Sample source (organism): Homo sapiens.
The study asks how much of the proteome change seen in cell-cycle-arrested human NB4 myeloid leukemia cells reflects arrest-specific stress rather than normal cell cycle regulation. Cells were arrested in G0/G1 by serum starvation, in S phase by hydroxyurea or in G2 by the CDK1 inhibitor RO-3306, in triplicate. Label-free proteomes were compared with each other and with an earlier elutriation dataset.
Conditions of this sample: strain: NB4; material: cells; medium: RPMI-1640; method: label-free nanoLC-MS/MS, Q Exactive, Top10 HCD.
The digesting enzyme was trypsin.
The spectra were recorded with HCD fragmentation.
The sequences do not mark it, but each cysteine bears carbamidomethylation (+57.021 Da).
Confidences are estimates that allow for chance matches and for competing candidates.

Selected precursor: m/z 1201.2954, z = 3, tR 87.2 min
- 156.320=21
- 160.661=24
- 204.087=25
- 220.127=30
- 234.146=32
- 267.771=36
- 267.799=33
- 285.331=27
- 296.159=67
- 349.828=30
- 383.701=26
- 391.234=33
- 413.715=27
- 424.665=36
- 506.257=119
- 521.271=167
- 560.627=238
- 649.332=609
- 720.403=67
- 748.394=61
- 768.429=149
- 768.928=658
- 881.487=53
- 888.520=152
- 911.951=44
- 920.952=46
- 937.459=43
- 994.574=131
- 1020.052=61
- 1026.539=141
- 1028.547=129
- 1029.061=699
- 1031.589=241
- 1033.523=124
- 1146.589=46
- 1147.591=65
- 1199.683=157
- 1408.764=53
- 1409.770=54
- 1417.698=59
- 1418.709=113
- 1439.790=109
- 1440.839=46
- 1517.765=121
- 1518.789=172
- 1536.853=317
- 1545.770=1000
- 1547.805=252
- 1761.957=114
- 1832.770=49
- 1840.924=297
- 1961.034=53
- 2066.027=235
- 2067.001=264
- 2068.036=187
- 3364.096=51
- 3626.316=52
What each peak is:
- 234.146: y2 +SK
- 649.332: y6
- 748.394: y7 +V
- 1031.589: y10 +GIL
- 1439.790: y14
- 720.403: y14++
- 1536.853: y15 +P
- 768.928: y15++
- 1761.957: y17 +PQ
- 881.487: y17++
- 1029.061: y20++ +PPT
- 1417.698: b15
- 1545.770: b16 +Q
- 1840.924: b19 +PPT
- 920.952: b19++
- 2066.027: b21 +PQ
- 1033.523: b21++
- 1020.052: y20-H2O++
- 911.951: b19-H2O++
- 1517.765: a16
- 296.159: int PPT
- 391.234: int PPPV
- 521.271: int PPTPQ
Rank 1: LGSDFGSSRPAASLAQPPTPQPPPVN[+0.9840]GILVPNGFSK
Conf.: 90%
PTMs: deamidation on N26 | Chemical formula: C162H253N43O50 | Calculated mass: 3600.8576 Da | Backbone bonds with an ion: 9 of 35 | Source protein: Interferon regulatory factor 2-binding protein 2 (IRF2BP2, Q7Z5L9) | Precursor neutral mass: 3600.864 Da | Residues the ladder does not order: L1-A15, P17-T19, P20-Q21, P23-N26, G27-L29, P31-F34, S35-K36